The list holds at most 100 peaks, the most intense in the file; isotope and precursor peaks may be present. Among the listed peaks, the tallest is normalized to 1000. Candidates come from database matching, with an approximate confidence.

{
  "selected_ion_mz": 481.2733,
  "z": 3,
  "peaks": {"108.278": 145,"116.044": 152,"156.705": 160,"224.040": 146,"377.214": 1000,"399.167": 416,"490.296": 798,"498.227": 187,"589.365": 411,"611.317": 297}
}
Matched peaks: 377.214 [y3 +STR(+14.02)], 490.296 [y4 +I], 589.365 [y5 +V], 611.317 [b5], 399.167 [int PWD]
Proposed peptides:
* IPWDVLEVISTR(+14.02) [toss-up]
Precursor neutral mass: 1440.798 Da

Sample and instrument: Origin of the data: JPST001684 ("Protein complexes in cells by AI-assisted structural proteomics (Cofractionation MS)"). Species: Bacillus subtilis subsp. subtilis str. 168. Proteins were cut into peptides with trypsin. The experiment used Q Exactive as its mass spectrometer.